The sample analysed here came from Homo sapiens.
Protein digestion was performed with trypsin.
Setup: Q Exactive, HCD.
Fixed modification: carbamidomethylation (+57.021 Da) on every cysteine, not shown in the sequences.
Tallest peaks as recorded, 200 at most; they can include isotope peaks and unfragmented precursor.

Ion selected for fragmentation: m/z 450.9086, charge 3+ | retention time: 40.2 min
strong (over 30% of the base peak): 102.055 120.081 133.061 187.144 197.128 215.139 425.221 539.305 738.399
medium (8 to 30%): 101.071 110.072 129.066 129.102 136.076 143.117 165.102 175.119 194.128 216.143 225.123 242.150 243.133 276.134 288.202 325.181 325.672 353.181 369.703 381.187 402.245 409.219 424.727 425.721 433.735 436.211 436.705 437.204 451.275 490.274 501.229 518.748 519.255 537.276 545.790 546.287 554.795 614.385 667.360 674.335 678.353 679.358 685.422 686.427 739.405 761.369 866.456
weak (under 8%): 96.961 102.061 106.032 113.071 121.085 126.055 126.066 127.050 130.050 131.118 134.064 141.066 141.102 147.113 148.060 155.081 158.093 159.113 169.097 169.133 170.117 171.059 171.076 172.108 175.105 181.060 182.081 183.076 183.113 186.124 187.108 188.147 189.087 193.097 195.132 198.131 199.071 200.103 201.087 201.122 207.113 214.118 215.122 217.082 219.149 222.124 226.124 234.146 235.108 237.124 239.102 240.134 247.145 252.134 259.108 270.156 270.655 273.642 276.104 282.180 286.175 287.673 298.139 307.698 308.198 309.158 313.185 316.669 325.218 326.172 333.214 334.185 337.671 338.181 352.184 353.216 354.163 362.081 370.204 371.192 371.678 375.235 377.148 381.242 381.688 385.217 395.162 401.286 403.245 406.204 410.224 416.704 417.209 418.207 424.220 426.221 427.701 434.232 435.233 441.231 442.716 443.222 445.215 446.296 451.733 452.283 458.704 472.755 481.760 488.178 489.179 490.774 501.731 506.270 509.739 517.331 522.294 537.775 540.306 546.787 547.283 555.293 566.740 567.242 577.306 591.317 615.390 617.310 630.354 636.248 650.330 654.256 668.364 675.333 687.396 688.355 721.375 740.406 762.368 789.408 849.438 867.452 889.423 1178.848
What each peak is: 175.119 y1 +R, 288.202 y2 +L, 402.245 y3 +N, 539.305 y4 +H, 270.156 y4++, 667.360 y5 +Q, 334.185 y5++, 738.399 y6 +A, 369.703 y6++, 866.456 y7 +Q, 433.735 y7++, 490.274 y8++ +L, 554.795 y9++ +E, 243.133 b2 +EI, 158.093 y1-NH3, 385.217 y3-NH3, 650.330 y5-NH3, 325.672 y5-NH3++, 721.375 y6-NH3, 849.438 y7-NH3, 425.221 y7-NH3++, 481.760 y8-NH3++, 545.790 y9-H2O++, 225.123 b2-H2O, 354.163 b3-H2O, 102.055 a1, 215.139 a2, 313.185 LQA internal, 353.181 ELQ-H2O internal, 371.192 ELQ internal, 101.071 imm. Q, 110.072 imm. H, 216.143 a2 iso1, 226.124 b2-H2O iso1, 270.655 y4++ iso1, 326.172 y5-NH3++ iso1, 370.204 y6++ iso1, 403.245 y3 iso1, 425.721 y7-NH3++ iso1, 426.221 y7-NH3++ iso2, 434.232 y7++ iso1, 490.774 y8++ iso1, 540.306 y4 iso1, 546.287 y9-H2O++ iso1, 546.787 y9-H2O++ iso2, 547.283 y9-H2O++ iso3, 555.293 y9++ iso1, 668.364 y5 iso1, 739.405 y6 iso1, 740.406 y6 iso2, 867.452 y7 iso1
Candidate peptides:
- EIELQAQHNLR (firm, 99%)
PTMs: none | Theoretical neutral mass: 1349.7052 Da | Precursor mass error: -0.9 ppm | Share of listed intensity explained: 41% | Bond coverage: 9 of 10 | Neutral mass: 1349.704 Da | Cleavage: one end was not made by the enzyme | Order not fixed by the main ion series: E1-I2